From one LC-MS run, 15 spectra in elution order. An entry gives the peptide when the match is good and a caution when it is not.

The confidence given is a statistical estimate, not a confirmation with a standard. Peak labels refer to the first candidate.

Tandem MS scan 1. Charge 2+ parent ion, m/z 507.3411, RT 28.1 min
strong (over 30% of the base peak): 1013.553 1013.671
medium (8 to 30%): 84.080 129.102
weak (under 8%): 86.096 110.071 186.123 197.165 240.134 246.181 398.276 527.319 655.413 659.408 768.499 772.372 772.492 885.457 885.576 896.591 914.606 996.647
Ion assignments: y2 +KV at 246.181; y6 at 659.408; y7 +L at 772.492; y8 +I at 885.576; b7 at 768.499; b8 +K at 896.591; prec at 1013.671; immonium K-NH3 at 84.080; immonium L/I at 86.096
Candidate peptides:
* KILGKEVKV	65%
* KIIGKVEKV	25%
Another sequence also explains some of the peaks.

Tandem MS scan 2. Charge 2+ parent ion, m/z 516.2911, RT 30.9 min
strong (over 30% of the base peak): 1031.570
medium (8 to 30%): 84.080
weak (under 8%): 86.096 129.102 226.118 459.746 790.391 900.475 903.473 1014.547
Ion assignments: y7 at 790.391; y8 +L at 903.473; b8 at 900.475; prec at 1031.570; immonium K-NH3 at 84.080; immonium L/I at 86.096
Candidate peptides:
* KLDSVNKDL	90%

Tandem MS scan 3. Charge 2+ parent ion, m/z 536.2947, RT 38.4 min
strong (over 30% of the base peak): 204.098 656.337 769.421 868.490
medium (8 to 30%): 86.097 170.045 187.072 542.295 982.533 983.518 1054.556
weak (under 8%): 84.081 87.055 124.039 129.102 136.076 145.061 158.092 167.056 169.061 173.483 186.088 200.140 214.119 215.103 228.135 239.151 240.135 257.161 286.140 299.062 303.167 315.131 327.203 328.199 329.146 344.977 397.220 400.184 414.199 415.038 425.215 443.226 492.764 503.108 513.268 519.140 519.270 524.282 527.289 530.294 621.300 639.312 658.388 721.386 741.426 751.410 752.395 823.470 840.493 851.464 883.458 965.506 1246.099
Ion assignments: y2 +NA at 204.098; y3 +V at 303.167; y5 +NL at 530.294; b2 +KQ at 257.161; b3 +A at 328.199; b4 +D at 443.226; b5 +V at 542.295; b6 +N at 656.337; b7 +L at 769.421; b8 +V at 868.490; b9 +N at 982.533; y2-H2O at 186.088; y2-NH3 at 187.072; y3-NH3 at 286.140; y5-NH3 at 513.268; b2-H2O at 239.151; b2-NH3 at 240.135; b4-H2O at 425.215; b5-H2O at 524.282; b6-NH3 at 639.312; b7-H2O at 751.410; b7-NH3 at 752.395; b8-NH3 at 851.464; b9-NH3 at 965.506; a7 at 741.426; a8 at 840.493; prec-H2O²⁺ at 527.289; internal NL-CO at 200.140; internal VN at 214.119; internal DV at 215.103; internal NL at 228.135; internal QAD at 315.131; internal VNL at 327.203; internal DVN at 329.146; internal ADVN at 400.184; internal QADV at 414.199; immonium K-NH3 at 84.081; immonium L/I at 86.097; immonium N at 87.055
Candidate peptides:
* KQADVNLVNA	99%

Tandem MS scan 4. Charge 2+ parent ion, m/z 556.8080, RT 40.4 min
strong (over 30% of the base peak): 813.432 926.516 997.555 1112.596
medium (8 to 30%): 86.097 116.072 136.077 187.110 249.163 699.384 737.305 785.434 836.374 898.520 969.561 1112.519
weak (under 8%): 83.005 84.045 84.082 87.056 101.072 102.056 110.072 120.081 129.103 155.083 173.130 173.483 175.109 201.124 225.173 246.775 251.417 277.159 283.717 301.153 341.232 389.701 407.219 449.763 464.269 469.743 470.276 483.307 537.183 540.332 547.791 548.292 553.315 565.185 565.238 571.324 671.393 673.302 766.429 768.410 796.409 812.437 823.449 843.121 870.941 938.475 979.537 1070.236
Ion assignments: y1 +P at 116.072; y2 +A at 187.110; b3 +RLA at 341.232; b4 +E at 470.276; b5 +T at 571.324; b6 +Q at 699.384; b7 +N at 813.432; b7²⁺ at 407.219; b8 +I at 926.516; b9 +A at 997.555; b5-H2O at 553.315; b5-H2O²⁺ at 277.159; b7-NH3 at 796.409; b9-H2O at 979.537; a6 at 671.393; a7 at 785.434; a8 at 898.520; a9 at 969.561; prec-NH3²⁺ at 548.292; immonium E-H2O at 84.045; immonium L/I at 86.097; immonium N at 87.056; immonium Q at 101.072; immonium E at 102.056
Candidate peptides:
* RLAETQNIAP	99%

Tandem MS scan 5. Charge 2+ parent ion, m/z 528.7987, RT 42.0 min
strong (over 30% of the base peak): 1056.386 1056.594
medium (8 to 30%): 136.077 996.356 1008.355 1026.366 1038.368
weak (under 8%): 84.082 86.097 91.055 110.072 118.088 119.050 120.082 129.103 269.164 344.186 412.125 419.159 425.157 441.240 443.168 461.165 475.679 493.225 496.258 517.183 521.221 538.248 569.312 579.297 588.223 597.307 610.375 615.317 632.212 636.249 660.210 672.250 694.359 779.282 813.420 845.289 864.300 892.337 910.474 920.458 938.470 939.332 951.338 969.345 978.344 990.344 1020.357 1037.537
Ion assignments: y2 +HL at 269.164; y8-H2O at 910.474; immonium K-NH3 at 84.082; immonium L/I at 86.097; immonium H at 110.072
Candidate peptides:
* KM(+15.99)LSALQHL	60%

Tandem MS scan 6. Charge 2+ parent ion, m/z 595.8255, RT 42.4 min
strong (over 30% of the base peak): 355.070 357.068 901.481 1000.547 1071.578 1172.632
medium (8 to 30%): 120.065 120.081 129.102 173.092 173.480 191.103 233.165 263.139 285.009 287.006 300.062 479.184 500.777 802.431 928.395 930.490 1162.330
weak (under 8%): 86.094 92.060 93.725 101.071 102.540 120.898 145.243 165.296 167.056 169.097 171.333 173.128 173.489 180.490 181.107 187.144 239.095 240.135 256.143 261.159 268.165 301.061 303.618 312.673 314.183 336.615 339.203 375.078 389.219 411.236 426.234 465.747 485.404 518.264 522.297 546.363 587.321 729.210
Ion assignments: y1 +T at 120.065; y2 +A at 191.103; y8 at 802.431; y9 +Q at 930.490; y9²⁺ at 465.747; y10²⁺ +L at 522.297; b2 +FL at 261.159; b3 +Q at 389.219; b4 +E at 518.264; b8 at 901.481; b9 +V at 1000.547; b9²⁺ at 500.777; b10 +A at 1071.578; y2-H2O at 173.092; a2 at 233.165; prec-NH3²⁺ at 587.321; internal PA at 169.097; internal PAV at 268.165; internal PAVA at 339.203; immonium L/I at 86.094; immonium Q at 101.071; immonium F at 120.081
Candidate peptides:
* FLQEKSPAVAT	99%

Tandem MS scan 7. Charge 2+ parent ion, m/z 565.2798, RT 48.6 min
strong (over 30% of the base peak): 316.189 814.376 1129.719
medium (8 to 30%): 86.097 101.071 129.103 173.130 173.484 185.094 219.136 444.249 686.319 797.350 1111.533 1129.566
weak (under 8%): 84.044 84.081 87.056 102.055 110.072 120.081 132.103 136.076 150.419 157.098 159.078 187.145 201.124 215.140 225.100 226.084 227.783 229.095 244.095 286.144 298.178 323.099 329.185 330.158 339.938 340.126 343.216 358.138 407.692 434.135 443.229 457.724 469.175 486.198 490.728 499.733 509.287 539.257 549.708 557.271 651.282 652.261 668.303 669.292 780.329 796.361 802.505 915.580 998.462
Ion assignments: y1 +L at 132.103; y2 +S at 219.136; y3 +P at 316.189; y4 +Q at 444.249; b2 +SL at 201.124; b3 +Q at 329.185; b4 +N at 443.229; b5 +N at 557.271; b6 +E at 686.319; b7 +Q at 814.376; b9 +PS at 998.462; y3-H2O at 298.178; b5-H2O at 539.257; b6-H2O at 668.303; b6-NH3 at 669.292; b7-H2O at 796.361; b7-NH3 at 797.350; a2 at 173.130; internal PS-CO at 157.098; internal PS at 185.094; internal NE-H2O at 226.084; internal NN at 229.095; internal NE at 244.095; internal NNE-H2O at 340.126; internal NNE at 358.138; internal QNNE at 486.198; immonium E-H2O at 84.044; immonium L/I at 86.097; immonium N at 87.056; immonium Q at 101.071; immonium E at 102.055
Candidate peptides:
* SLQNNEQPSL	99%

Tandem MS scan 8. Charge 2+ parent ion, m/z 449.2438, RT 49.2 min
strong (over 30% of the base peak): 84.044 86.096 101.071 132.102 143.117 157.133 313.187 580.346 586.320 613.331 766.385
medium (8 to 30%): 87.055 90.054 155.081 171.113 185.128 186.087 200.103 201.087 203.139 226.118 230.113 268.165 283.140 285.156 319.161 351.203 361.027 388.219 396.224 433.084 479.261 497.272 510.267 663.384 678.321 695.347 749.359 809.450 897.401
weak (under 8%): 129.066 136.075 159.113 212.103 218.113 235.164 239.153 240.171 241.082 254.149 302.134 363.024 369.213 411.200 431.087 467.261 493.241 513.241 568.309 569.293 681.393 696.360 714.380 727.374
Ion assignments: y1 +L at 132.102; y2 +A at 203.139; y4 +GQ at 388.219; y6 +PQ at 613.331; y7 +N at 727.374; b2 +GL at 171.113; b3 +N at 285.156; b5 +PQ at 510.267; b7 +GQ at 695.347; b8 +A at 766.385; y2-H2O at 185.128; y3-H2O at 313.187; b5-NH3 at 493.241; b7-NH3 at 678.321; b8-NH3 at 749.359; a2 at 143.117; internal PQG at 283.140; internal PQGQ at 411.200; immonium Q-NH3 at 84.044; immonium L/I at 86.096; immonium N at 87.055; immonium Q at 101.071
Candidate peptides:
* GLNPQGQAL	99%

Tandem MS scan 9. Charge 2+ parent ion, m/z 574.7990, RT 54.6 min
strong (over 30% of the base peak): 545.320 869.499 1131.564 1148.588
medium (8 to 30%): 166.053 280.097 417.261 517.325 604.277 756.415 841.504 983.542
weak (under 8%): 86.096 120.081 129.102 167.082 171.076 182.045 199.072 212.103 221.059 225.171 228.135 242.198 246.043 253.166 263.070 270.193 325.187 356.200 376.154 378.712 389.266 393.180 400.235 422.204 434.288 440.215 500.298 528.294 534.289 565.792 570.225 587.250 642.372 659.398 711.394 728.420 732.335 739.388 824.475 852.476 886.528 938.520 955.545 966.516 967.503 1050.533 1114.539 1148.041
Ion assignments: y1 +M(+15.99) at 166.053; y2 +N at 280.097; y3 +L at 393.180; y5 +PN at 604.277; y6 +Q at 732.335; b2 +RL at 270.193; b3 +F at 417.261; b4 +Q at 545.320; b5 +P at 642.372; b6 +N at 756.415; b6²⁺ at 378.712; b7 +L at 869.499; b8 +N at 983.542; y2-NH3 at 263.070; y3-NH3 at 376.154; y5-NH3 at 587.250; b2-NH3 at 253.166; b3-NH3 at 400.235; b4-NH3 at 528.294; b6-NH3 at 739.388; b7-NH3 at 852.476; b8-NH3 at 966.516; a2 at 242.198; a3 at 389.266; a4 at 517.325; a6 at 728.420; a7 at 841.504; a8 at 955.545; prec-H2O²⁺ at 565.792; prec at 1148.588; internal PN at 212.103; internal NL at 228.135; internal PNL at 325.187; immonium L/I at 86.096; immonium F at 120.081
Candidate peptides:
* RLFQPNLNM(+15.99)	99%

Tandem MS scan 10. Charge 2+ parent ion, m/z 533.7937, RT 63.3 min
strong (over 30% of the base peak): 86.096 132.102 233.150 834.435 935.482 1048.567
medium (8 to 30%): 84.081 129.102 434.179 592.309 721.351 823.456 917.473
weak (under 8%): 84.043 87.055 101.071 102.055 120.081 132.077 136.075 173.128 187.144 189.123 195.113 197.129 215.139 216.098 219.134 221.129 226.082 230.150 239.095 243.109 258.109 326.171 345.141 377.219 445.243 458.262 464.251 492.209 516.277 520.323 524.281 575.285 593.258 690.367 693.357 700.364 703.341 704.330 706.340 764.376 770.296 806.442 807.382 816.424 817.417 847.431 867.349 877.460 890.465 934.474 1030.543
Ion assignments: y1 +L at 132.102; y2 +T at 233.150; y6 at 690.367; b2 +KT at 230.150; b3 +F at 377.219; b4 +S at 464.251; b5 +Q at 592.309; b6 +E at 721.351; b7 +L at 834.435; b8 +T at 935.482; y2-H2O at 215.139; b5-NH3 at 575.285; b6-H2O at 703.341; b6-NH3 at 704.330; b7-H2O at 816.424; b7-NH3 at 817.417; b8-H2O at 917.473; a6 at 693.357; a7 at 806.442; internal SQ at 216.098; internal QE at 258.109; internal SQE at 345.141; internal FSQE at 492.209; immonium E-H2O at 84.043; immonium K-NH3 at 84.081; immonium L/I at 86.096; immonium Q at 101.071; immonium E at 102.055; immonium F at 120.081
Candidate peptides:
* KTFSQELTL	99%

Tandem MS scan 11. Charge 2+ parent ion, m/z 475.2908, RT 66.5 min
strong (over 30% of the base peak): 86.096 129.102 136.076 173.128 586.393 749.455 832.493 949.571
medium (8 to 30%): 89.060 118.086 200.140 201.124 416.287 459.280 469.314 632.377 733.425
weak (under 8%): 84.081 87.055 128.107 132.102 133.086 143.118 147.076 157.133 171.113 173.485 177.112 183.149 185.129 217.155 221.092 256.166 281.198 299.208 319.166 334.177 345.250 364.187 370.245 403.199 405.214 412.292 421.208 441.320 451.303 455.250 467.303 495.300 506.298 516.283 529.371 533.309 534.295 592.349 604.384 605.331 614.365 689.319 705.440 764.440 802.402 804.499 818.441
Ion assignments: y1 +V at 118.086; y2 +V at 217.155; y3 +K at 345.250; y4 +A at 416.287; y5 +I at 529.371; y6 +G at 586.393; y7 +Y at 749.455; b2 +SL at 201.124; b3 +Y at 364.187; b4 +G at 421.208; b5 +I at 534.295; b6 +A at 605.331; b7 +K at 733.425; b8 +V at 832.493; b4-H2O at 403.199; b5-H2O at 516.283; a2 at 173.128; a5 at 506.298; a8 at 804.499; prec at 949.571; internal GI-CO at 143.118; internal IA-CO at 157.133; internal GI at 171.113; internal IA at 185.129; internal AK at 200.140; internal YG at 221.092; internal AKV at 299.208; internal LYG at 334.177; internal GIAK at 370.245; internal YGIA at 405.214; internal IAKV at 412.292; immonium K-NH3 at 84.081; immonium L/I at 86.096; immonium Y at 136.076
Candidate peptides:
* SLYGIAKVV	99%

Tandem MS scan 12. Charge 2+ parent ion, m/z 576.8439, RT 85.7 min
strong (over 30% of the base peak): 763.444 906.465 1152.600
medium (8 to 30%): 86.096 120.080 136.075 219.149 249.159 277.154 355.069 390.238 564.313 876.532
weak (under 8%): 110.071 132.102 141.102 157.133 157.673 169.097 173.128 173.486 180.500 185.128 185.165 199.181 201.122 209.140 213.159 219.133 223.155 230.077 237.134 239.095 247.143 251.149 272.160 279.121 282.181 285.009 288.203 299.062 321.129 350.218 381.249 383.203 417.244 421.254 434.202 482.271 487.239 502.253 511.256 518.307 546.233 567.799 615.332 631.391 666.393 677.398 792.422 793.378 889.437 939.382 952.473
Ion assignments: y3 +HIN at 383.203; y4 +V at 482.271; y6 +AI at 666.393; y7 +P at 763.444; y8 +L at 876.532; b2 +YL at 277.154; b3 +L at 390.238; a2 at 249.159; internal LPA at 282.181; internal IVH at 350.218; internal PAIV at 381.249; internal AIVH at 421.254; internal PAIVH at 518.307; internal PAIVHI at 631.391; immonium L/I at 86.096; immonium H at 110.071; immonium Y at 136.075
Candidate peptides:
* YLLPAIVHIN	98%
Another precursor seems to contribute: FVNDIFERI/2 at m/z 576.81, with y1 at 132.102; b2 at 247.143; y2 at 288.203; y3 at 417.244; y4 at 564.313; y5 at 677.398; y6 at 792.422; y7 at 906.465

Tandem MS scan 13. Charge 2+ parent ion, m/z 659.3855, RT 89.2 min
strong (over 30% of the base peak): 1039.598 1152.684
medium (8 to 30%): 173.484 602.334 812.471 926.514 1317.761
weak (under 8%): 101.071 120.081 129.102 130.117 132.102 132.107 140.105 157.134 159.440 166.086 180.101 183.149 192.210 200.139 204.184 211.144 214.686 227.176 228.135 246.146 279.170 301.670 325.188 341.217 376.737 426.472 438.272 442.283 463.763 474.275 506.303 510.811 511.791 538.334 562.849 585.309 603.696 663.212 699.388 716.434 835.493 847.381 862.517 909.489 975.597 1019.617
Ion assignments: y1 +F at 166.086; y2 +I at 279.170; y4 +NL at 506.303; y6 +PI at 716.434; b4 at 474.275; b5 +Q at 602.334; b5²⁺ at 301.670; b6 +P at 699.388; b7 +I at 812.471; b8 +N at 926.514; b8²⁺ at 463.763; b9 +L at 1039.598; b10 +I at 1152.684; b2-NH3 at 211.144; b5-CH4SO at 538.334; b5-NH3 at 585.309; b8-CH4SO at 862.517; b8-NH3 at 909.489; b9-CH4SO at 975.597; b9-NH3²⁺ at 511.791; prec at 1317.761; internal VQ-CO at 200.139; internal LI at 227.176; internal VQ at 228.135; internal VQP at 325.188; internal INL at 341.217; internal VQPI at 438.272; immonium Q at 101.071; immonium F at 120.081
Candidate peptides:
* KVM(+15.99)VQPINLIF	99%

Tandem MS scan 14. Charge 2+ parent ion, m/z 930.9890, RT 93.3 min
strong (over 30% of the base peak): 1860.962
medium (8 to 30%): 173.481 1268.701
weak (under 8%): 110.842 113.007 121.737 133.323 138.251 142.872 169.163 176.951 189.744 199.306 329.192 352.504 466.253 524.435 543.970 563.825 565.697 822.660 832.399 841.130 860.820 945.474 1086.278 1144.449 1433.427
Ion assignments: y3 +GPR at 329.192; y7 at 832.399; y8 +L at 945.474; y11 +PLL at 1268.701; prec at 1860.962
Candidate peptides:
* FM(+15.99)ANIPLLLYPQDGPR	90%

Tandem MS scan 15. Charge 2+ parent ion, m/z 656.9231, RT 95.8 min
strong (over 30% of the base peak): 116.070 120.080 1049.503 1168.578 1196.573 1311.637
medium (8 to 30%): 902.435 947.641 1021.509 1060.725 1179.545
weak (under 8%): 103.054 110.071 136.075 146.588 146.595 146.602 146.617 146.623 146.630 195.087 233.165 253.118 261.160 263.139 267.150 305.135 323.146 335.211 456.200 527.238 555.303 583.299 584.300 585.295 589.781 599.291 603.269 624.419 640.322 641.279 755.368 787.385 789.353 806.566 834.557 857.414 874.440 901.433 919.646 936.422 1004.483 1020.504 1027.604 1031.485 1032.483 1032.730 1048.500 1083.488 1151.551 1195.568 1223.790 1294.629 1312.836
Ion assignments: y2 +YA at 253.118; b6 at 624.419; b8 +PL at 834.557; b9 +L at 947.641; b10 +L at 1060.725; b11 +Y at 1223.790; a8 at 806.566; a9 at 919.646; a10 at 1032.730; prec at 1312.836; immonium Y at 136.075
Candidate peptides:
* VLLRAAPLLLYA	90%
Another precursor seems to contribute: FLGQHGFNFFP/2 at m/z 655.82, with y1 at 116.070; b2 at 261.160; y2 at 263.139; b5 at 583.299; b6 at 640.322; b7 at 787.385; b8 at 901.433; b9 at 1048.500; b10 at 1195.568

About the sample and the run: Sample source (organism): Homo sapiens. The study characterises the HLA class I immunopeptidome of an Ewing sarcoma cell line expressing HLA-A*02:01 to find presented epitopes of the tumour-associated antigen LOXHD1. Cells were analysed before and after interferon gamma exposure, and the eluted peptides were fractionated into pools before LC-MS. Sample conditions: run type: fraction series; strain: SK-N-MC expressing HLA-A*02:01; material: cells; health: Ewing sarcoma; treatment: untreated; extract: HLA class I peptides (bb7.2 immunoprecipitation); fraction: 3. Prep note: protease digestion skipped. The instrument in this experiment was Orbitrap Fusion.